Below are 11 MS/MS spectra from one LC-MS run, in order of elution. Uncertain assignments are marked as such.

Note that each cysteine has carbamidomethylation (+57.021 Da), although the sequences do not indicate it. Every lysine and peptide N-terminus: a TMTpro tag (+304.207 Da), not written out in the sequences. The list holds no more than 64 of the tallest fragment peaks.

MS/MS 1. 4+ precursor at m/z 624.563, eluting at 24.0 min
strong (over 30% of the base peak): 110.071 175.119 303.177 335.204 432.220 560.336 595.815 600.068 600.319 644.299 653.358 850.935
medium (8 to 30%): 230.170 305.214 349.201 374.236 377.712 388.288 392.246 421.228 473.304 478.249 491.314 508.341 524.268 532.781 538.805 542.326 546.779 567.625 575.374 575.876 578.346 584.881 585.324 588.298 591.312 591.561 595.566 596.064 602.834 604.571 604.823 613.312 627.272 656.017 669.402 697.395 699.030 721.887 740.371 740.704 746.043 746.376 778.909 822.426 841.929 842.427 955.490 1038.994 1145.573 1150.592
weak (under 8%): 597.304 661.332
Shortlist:
1. SVS[+79.9663]HGSNHTQKPDEQR (strong, 95%)
2. S[+79.9663]VSHGSNHTQKPDEQR (very weak, 5%)
Positional isomers that this scan does not fully resolve.
Mods: phosphorylation on S3; Matched intensity: 67%; Organism: Homo sapiens; Residues the ladder does not order: P12-D13
Fragment annotation (best match):
175.119 → y1+ +R
303.177 → y2+ +Q
432.220 → y3+ +E
644.299 → y5+ +PD
538.805 → y6++ +K
602.834 → y7++ +Q
653.358 → y8++ +T
721.887 → y9++ +H
778.909 → y10++ +N
822.426 → y11++ +S
850.935 → y12++ +G
567.625 → y12+++
613.312 → y13+++ +H
392.246 → b1+ +S
491.314 → b2+ +V
627.272 → y5-NH3+
841.929 → y12-H2O++
842.427 → y12-NH3++
473.304 → b2-H2O+
560.336 → b3-H3PO4+
697.395 → b4-H3PO4+
349.201 → b4-H3PO4++
377.712 → b5-H3PO4++
421.228 → b6-H3PO4++
955.490 → b7-H3PO4+
478.249 → b7-H3PO4++
546.779 → b8-H3PO4++
597.304 → b9-H3PO4++
661.332 → b10-H3PO4++
600.068 → p-H3PO4++++
110.071 → H immonium
305.214 → cleaved tag
600.319 → p-H3PO4++++ isotope

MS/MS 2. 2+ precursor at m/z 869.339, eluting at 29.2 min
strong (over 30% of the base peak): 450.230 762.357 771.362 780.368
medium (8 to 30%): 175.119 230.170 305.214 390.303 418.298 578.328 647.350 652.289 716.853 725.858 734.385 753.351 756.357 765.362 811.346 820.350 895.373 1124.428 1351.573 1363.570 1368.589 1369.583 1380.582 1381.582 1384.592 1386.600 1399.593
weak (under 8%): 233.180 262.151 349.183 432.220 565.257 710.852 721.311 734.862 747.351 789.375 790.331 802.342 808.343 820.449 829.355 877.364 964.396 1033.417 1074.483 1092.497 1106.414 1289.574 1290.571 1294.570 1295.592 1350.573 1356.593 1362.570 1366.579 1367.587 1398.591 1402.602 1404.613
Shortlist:
1. LCS[+79.9663]SSS[+79.9663]SDTSSR (strong, 85%)
2. LCS[+79.9663]SS[+79.9663]SSDTSSR (very weak, 10%)
Positional isomers that this scan does not fully resolve.
Mods: phosphorylation on S3 and phosphorylation on S6; Matched intensity: 27%; Organism: Homo sapiens; Residues the ladder does not order: S3-S6
Fragment annotation (best match):
175.119 → y1+ +R
262.151 → y2+ +S
349.183 → y3+ +S
450.230 → y4+ +T
565.257 → y5+ +D
652.289 → y6+ +S
418.298 → b1+ +L
578.328 → b2+ +C
432.220 → y4-H2O+
721.311 → y7-H3PO4+
808.343 → y8-H3PO4+
895.373 → y9-H3PO4+
647.350 → b3-H3PO4+
734.385 → b4-H3PO4+
390.303 → a1+
820.350 → p-H3PO4++
305.214 → cleaved tag

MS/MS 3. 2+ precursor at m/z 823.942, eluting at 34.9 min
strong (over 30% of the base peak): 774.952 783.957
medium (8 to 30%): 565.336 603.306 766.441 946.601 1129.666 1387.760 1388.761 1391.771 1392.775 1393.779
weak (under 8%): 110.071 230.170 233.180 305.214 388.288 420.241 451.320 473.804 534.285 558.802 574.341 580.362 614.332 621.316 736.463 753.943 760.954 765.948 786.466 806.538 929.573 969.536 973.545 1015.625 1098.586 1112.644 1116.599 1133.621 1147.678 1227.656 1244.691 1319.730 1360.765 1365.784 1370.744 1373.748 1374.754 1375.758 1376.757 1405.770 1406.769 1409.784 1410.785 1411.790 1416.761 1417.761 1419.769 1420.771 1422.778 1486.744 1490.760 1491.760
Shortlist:
1. DNS[+79.9663]PLREK (very strong, 99%)
Mods: phosphorylation on S3; Matched intensity: 41%; Organism: Homo sapiens; Residues the ladder does not order: P4-L5
Fragment annotation:
451.320 → y1+ +K
580.362 → y2+ +E
736.463 → y3+ +R
946.601 → y5+ +PL
473.804 → y5++
420.241 → b1+ +D
534.285 → b2+ +N
929.573 → y5-NH3+
1015.625 → y6-H3PO4+
1129.666 → y7-H3PO4+
565.336 → y7-H3PO4++
603.306 → b3-H3PO4+
969.536 → b6-H3PO4+
1098.586 → b7-H3PO4+
774.952 → p-H3PO4++
305.214 → cleaved tag

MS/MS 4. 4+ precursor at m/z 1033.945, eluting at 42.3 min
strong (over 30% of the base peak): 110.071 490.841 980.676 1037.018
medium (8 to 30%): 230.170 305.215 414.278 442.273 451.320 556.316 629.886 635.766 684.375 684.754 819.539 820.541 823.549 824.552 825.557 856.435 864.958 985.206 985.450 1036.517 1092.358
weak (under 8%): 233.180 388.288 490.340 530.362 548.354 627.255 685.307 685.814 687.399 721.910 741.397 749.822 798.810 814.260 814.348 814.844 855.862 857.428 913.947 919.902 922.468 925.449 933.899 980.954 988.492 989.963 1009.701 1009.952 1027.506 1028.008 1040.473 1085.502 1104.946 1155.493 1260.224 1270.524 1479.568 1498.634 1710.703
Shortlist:
1. HNQGDS[+79.9663]DDDVEETHPMDGNDS[+79.9663]DYDPKK (very strong, 99%)
Mods: phosphorylation on S6 and phosphorylation on S21; Matched intensity: 65%; Organism: Homo sapiens; Residues the ladder does not order: D5-D9, V10-E11, E12-H14, P15-D17, G18-S21, P25-K26
Fragment annotation:
451.320 → y1+ +K
980.676 → y3+ +PK
490.841 → y3++
548.354 → y4++ +D
629.886 → y5++ +Y
687.399 → y6++ +D
913.947 → y10++
1085.502 → y13++ +PMD
442.273 → b1+ +H
556.316 → b2+ +N
684.375 → b3+ +Q
741.397 → b4+ +G
684.754 → b9++
798.810 → b11++ +VE
721.910 → y7-H3PO4++
864.958 → y10-H3PO4++
922.468 → y11-H3PO4++
1036.517 → y13-H3PO4++
925.449 → b6-H3PO4+
1040.473 → b7-H3PO4+
1155.493 → b8-H3PO4+
1270.524 → b9-H3PO4+
635.766 → b9-H3PO4++
685.307 → b10-H3PO4++
1498.634 → b11-H3PO4+
749.822 → b11-H3PO4++
814.348 → b12-H3PO4++
414.278 → a1+
530.362 → PK internal
110.071 → H immonium
305.215 → cleaved tag
685.814 → b10-H3PO4++ isotope
814.844 → b12-H3PO4++ isotope
1037.018 → y13-H3PO4++ isotope

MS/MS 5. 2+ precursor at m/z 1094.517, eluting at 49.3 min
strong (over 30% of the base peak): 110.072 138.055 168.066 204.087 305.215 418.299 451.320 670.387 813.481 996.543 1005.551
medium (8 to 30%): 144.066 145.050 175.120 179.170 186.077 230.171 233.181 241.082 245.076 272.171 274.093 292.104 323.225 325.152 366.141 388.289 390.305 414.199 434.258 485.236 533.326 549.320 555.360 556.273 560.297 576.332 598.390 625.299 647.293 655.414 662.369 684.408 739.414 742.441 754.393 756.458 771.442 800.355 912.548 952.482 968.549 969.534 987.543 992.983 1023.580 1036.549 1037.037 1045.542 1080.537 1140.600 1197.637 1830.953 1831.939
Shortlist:
1. LHDS[+79.9663]SGS[+79.9663]QVGTGFK (weak, 40%)
2. LHDS[+79.9663]S[+79.9663]GSQVGTGFK (weak, 40%)
3. LHDSS[+79.9663]GS[+79.9663]QVGTGFK (very weak, 20%)
Positional isomers that this scan does not fully resolve.
Organism: Homo sapiens
Fragment annotation (best match):
451.320 → y1+ +K
598.390 → y2+ +F
655.414 → y3+ +G
756.458 → y4+ +T
813.481 → y5+ +G
912.548 → y6+ +V
418.299 → b1+ +L
555.360 → b2+ +H
670.387 → b3+ +D
1023.580 → y7-NH3+
739.414 → b4-H3PO4+
390.305 → a1+
1045.542 → p-H3PO4++
110.072 → H immonium
305.215 → cleaved tag

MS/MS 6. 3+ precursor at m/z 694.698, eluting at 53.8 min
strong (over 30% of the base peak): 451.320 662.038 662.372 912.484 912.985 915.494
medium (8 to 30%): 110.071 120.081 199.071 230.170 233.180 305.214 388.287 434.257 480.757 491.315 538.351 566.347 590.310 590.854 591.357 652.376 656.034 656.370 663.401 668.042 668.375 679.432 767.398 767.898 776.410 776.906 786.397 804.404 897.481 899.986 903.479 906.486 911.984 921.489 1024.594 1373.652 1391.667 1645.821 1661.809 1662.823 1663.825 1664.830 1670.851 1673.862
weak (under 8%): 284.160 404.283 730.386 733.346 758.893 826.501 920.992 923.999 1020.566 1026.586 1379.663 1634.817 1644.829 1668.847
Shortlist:
1. ES[+79.9663]SVDRPTFLDK (weak, 60%)
2. ESS[+79.9663]VDRPTFLDK (weak, 40%)
Positional isomers that this scan does not fully resolve.
Organism: Homo sapiens
Fragment annotation (best match):
451.320 → y1+ +K
566.347 → y2+ +D
679.432 → y3+ +L
826.501 → y4+ +F
1024.594 → y6+ +PT
590.854 → y7++ +R
434.257 → b1+ +E
590.310 → b3-H3PO4+
804.404 → b5-H3PO4+
480.757 → b6-H3PO4++
767.398 → b11-H3PO4++
662.038 → p-H3PO4+++
120.081 → F immonium
305.214 → cleaved tag
591.357 → y7++ isotope
767.898 → b11-H3PO4++ isotope

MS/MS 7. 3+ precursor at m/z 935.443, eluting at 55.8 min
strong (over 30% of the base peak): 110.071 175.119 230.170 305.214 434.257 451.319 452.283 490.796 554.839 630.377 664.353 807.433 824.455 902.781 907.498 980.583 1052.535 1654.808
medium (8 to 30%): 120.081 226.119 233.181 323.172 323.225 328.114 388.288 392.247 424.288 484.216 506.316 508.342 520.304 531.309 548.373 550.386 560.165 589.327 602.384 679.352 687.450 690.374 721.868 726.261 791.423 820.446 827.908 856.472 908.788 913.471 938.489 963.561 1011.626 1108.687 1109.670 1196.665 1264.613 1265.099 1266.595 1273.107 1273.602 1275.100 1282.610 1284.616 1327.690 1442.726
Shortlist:
1. SQS[+79.9663]TTFNPDDMSEPEFKR (moderate, 65%)
2. SQST[+79.9663]TFNPDDMSEPEFKR (very weak, 15%)
3. SQSTT[+79.9663]FNPDDMSEPEFKR (very weak, 15%)
Positional isomers that this scan does not fully resolve.
Organism: Homo sapiens
Fragment annotation (best match):
175.119 → y1+ +R
980.583 → y5+
490.796 → y5++
1196.665 → y7+ +SE
1327.690 → y8+ +M
664.353 → y8++
1442.726 → y9+ +D
721.868 → y9++
1654.808 → y11+ +PD
827.908 → y11++
392.247 → b1+ +S
520.304 → b2+ +Q
963.561 → y5-NH3+
589.327 → b3-H3PO4+
690.374 → b4-H3PO4+
791.423 → b5-H3PO4+
938.489 → b6-H3PO4+
1052.535 → b7-H3PO4+
1264.613 → b9-H3PO4+
902.781 → p-H3PO4+++
328.114 → PDD internal
120.081 → F immonium
305.214 → cleaved tag

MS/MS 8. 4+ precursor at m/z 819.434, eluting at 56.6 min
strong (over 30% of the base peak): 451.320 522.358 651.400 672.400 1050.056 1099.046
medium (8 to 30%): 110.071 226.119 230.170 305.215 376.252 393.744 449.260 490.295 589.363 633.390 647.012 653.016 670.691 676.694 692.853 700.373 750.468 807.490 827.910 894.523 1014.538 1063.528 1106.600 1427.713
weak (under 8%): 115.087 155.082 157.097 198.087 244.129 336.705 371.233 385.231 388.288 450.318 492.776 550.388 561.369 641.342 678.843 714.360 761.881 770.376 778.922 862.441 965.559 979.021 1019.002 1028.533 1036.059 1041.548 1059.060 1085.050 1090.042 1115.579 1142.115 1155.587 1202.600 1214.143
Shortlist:
1. ANVT[+79.9663]PQSSSELRPTTTAALASGVEAK (very strong, 99%)
Mods: phosphorylation on T4; Matched intensity: 73%; Organism: Homo sapiens; Residues the ladder does not order: P5-R12, P13-A17
Fragment annotation:
451.320 → y1+ +K
522.358 → y2+ +A
651.400 → y3+ +E
750.468 → y4+ +V
807.490 → y5+ +G
894.523 → y6+ +S
965.559 → y7+ +A
376.252 → b1+ +A
490.295 → b2+ +N
589.363 → b3+ +V
770.376 → b4+ +T[+79.9663]
827.910 → b12++
1063.528 → b17++
1099.046 → b18++ +A
1155.587 → b19++ +L
633.390 → y3-H2O+
672.400 → b4-H3PO4+
778.922 → b12-H3PO4++
979.021 → b16-H3PO4++
1019.002 → b16-H2O++
1014.538 → b17-H3PO4++
1050.056 → b18-H3PO4++
1090.042 → b18-H2O++
1106.600 → b19-H3PO4++
1142.115 → b20-H3PO4++
1214.143 → b22-H3PO4++
561.369 → a3+
157.097 → GV internal
226.119 → PQ internal
244.129 → TAA internal
305.215 → cleaved tag

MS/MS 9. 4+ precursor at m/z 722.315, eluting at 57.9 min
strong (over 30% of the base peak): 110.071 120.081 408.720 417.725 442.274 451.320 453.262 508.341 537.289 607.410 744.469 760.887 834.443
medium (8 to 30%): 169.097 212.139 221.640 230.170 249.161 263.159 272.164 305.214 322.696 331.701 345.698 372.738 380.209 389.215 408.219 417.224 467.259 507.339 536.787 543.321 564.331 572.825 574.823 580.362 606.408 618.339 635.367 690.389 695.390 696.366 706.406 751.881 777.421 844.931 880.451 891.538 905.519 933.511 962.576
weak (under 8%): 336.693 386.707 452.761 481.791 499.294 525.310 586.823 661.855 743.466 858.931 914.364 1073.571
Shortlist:
1. TSAAACAVT[+79.9663]DLS[+79.9663]DDSDFDEK (very weak, 35%)
2. TSAAACAVTDLS[+79.9663]DDS[+79.9663]DFDEK (very weak, 30%)
3. TSAAACAVT[+79.9663]DLSDDS[+79.9663]DFDEK (very weak, 20%)
Positional isomers that this scan does not fully resolve.
Organism: Homo sapiens
Fragment annotation (best match):
451.320 → y1+ +K
580.362 → y2+ +E
695.390 → y3+ +D
564.331 → b3+ +TSA
635.367 → b4+ +A
706.406 → b5+ +A
120.081 → F immonium
305.214 → cleaved tag

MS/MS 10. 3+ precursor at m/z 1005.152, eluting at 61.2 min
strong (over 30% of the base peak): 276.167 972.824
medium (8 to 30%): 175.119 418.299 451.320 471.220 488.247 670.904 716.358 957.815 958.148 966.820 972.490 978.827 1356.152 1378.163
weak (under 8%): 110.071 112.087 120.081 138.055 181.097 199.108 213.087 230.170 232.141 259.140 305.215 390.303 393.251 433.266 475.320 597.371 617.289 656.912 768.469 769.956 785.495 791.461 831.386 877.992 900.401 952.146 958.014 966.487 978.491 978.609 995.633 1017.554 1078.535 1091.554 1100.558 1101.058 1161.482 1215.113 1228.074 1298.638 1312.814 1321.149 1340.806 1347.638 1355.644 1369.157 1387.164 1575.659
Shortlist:
1. LGPGRPLPTFPTSECTS[+79.9663]DVEPDTR (strong, 85%)
2. LGPGRPLPTFPTSECT[+79.9663]SDVEPDTR (very weak, 15%)
Positional isomers that this scan does not fully resolve.
Mods: phosphorylation on S17; Matched intensity: 68%; Organism: Homo sapiens; Residues the ladder does not order: P3-R5, P6-L7, P8-T9, P11-T12, S13-E14, T16-S17, P21-D22
Fragment annotation (best match):
175.119 → y1+ +R
276.167 → y2+ +T
488.247 → y4+ +PD
617.289 → y5+ +E
716.358 → y6+ +V
831.386 → y7+ +D
418.299 → b1+ +L
475.320 → b2+ +G
785.495 → b5+ +PGR
393.251 → b5++
995.633 → b7+ +PL
597.371 → b9++ +PT
1340.806 → b10+ +F
670.904 → b10++
769.956 → b12++ +PT
877.992 → b14++ +SE
958.014 → b15++ +C
259.140 → y2-NH3+
471.220 → y4-NH3+
900.401 → y8-H3PO4+
1161.482 → y10-H3PO4+
1575.659 → y14-H3PO4+
768.469 → b5-NH3+
433.266 → b6-NH3++
978.609 → b7-NH3+
1100.558 → b18-H3PO4++
390.303 → a1+
1312.814 → a10+
972.490 → p-H3PO4+++
181.097 → PT-H2O internal
199.108 → PT internal
213.087 → PD internal
112.087 → R-NH3 immonium
120.081 → F immonium
305.215 → cleaved tag
972.824 → p-H3PO4+++ isotope
1101.058 → b18-H3PO4++ isotope

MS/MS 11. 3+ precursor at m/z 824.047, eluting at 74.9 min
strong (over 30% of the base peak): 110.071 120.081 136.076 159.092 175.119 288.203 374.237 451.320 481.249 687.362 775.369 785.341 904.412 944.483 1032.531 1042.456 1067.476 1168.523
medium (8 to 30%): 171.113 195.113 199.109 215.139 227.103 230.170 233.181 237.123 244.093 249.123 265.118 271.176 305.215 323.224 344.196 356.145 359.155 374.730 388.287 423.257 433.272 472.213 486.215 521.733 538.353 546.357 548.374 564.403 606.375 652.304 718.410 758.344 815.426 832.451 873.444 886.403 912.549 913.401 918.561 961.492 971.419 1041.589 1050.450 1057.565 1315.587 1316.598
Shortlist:
1. S[+79.9663]PTDWALFTYEGNSNDIR (very strong, 99%)
Mods: phosphorylation on S1; Matched intensity: 64%; Organism: Homo sapiens; Residues the ladder does not order: P2-D4, G12-D16
Fragment annotation:
175.119 → y1+ +R
288.203 → y2+ +I
775.369 → y7+
904.412 → y8+ +E
1067.476 → y9+ +Y
1168.523 → y10+ +T
1315.587 → y11+ +F
472.213 → b1+ +S[+79.9663]
785.341 → b4+ +PTD
971.419 → b5+ +W
1042.456 → b6+ +A
271.176 → y2-NH3+
758.344 → y7-NH3+
886.403 → y8-H2O+
1050.450 → y9-NH3+
652.304 → b3-H2O+
687.362 → b4-H3PO4+
873.444 → b5-H3PO4+
944.483 → b6-H3PO4+
1057.565 → b7-H3PO4+
171.113 → PT-CO internal
199.109 → PT internal
237.123 → TY-CO internal
249.123 → FT internal
265.118 → TY internal
120.081 → F immonium
136.076 → Y immonium
159.092 → W immonium
305.215 → cleaved tag
1316.598 → y11+ isotope
Looks chimeric with: QLGDNEAITQEIVGCAHLENYALK [z=4] - y1+ 451.320, b2+ 546.357, y2+ 564.403, b4+ 718.410, b5+ 832.451, y5+ 912.549, b6+ 961.492, b7+ 1032.531, y6+ 1041.589

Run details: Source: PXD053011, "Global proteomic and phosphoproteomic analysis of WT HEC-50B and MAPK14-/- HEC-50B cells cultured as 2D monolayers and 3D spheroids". Sample species: Homo sapiens. Conditions of this sample: strain: HEC-50B; material: cells; time: 12 days culture; extract: phosphopeptides (Fe-NTA enrichment); mixed conditions: wild type and MAPK14 knockout, 2D monolayer and 3D spheroid; fraction: 4. The sample was digested using trypsin. Peptides were fragmented with HCD and the spectra were recorded on Orbitrap Exploris 480.